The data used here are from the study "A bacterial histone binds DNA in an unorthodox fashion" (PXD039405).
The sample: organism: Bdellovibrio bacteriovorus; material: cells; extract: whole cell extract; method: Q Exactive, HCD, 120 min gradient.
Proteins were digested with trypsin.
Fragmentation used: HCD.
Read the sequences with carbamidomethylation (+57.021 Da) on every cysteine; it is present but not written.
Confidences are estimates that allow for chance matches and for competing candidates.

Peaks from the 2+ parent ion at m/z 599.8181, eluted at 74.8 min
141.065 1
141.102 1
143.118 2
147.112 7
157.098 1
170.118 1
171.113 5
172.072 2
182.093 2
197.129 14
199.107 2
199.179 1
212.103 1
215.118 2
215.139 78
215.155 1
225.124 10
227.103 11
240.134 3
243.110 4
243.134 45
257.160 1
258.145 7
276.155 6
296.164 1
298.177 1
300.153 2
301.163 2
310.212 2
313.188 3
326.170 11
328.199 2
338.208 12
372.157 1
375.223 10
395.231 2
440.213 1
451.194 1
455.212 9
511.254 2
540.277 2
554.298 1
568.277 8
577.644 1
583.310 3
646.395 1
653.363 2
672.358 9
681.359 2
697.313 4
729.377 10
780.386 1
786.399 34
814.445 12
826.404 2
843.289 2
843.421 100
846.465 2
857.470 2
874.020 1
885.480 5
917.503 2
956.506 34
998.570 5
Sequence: ELLGGGAPEVEK
Reliability: confident
Matched intensity: 79% | Cleavages seen: 8 of 11 | Protein's organism: Bdellovibrio bacteriovorus | Residues whose order the peaks leave open: E1-L2, A7-E9
Assignments:
* 143.118 = internal-LG-CO
* 147.112 = y1
* 171.113 = internal-LG
* 172.072 = internal-GGG
* 199.107 = internal-PE-CO
* 215.139 = a2
* 225.124 = b2-H2O
* 227.103 = internal-PE
* 243.110 = internal-GGGA
* 243.134 = b2
* 258.145 = y2-H2O
* 276.155 = y2
* 326.170 = internal-PEV
* 338.208 = b3-H2O
* 375.223 = y3
* 395.231 = b4-H2O
* 455.212 = internal-PEVE
* 583.310 = y5-H2O
* 672.358 = y6
* 729.377 = y7
* 786.399 = y8
* 843.421 = y9
* 956.506 = y10